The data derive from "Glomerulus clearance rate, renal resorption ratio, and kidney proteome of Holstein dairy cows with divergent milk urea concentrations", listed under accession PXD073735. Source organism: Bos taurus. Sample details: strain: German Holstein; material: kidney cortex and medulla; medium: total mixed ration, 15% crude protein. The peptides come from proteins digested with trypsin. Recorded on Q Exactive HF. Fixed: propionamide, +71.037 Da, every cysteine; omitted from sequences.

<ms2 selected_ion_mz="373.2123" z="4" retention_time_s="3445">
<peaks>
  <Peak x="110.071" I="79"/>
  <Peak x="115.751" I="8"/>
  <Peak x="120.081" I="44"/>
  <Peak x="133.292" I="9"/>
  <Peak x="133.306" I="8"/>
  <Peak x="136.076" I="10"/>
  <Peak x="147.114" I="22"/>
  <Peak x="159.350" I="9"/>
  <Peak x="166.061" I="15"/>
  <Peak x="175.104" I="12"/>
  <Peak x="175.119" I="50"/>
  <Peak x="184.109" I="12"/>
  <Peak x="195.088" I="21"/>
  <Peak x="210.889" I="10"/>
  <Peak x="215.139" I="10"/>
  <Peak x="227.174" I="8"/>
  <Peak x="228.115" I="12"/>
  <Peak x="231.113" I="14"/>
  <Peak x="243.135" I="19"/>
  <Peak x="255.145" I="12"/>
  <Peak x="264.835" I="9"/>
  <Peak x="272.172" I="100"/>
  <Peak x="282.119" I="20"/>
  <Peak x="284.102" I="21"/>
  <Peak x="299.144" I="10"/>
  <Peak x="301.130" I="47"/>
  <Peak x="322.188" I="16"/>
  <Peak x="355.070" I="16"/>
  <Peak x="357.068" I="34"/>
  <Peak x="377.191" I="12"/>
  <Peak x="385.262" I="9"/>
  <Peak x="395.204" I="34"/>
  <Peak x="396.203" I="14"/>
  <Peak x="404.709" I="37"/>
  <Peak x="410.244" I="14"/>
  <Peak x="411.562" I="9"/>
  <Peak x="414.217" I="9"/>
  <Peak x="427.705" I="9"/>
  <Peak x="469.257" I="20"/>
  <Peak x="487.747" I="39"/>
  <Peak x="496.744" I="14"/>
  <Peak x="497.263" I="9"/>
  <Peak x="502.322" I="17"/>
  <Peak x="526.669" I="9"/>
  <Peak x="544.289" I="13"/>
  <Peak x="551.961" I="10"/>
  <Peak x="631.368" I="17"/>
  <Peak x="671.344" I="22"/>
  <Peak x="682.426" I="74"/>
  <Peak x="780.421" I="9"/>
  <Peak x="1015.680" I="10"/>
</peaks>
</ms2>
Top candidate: HGSIIYHPSLLPR
Certainty: likely
Alternative assignments: HGSIIYHPSILPR (unlikely)
The I/L forms fit the peaks equally well.
Labelled peaks (top candidate):
175.119	y1 +R
272.172	y2 +P
385.262	y3 +L
682.426	y6 +PSL
410.244	y7 2+ +H
195.088	b2 +HG
282.119	b3 +S
395.204	b4 +I
671.344	b6 +IY
404.709	b7 2+ +H
496.744	b9 2+ +PS
255.145	y2-NH3
377.191	b4-H2O
487.747	b9-H2O 2+
544.289	b10-H2O 2+
227.174	internal II
301.130	internal YH
414.217	internal IYH
110.071	imm. H
136.076	imm. Y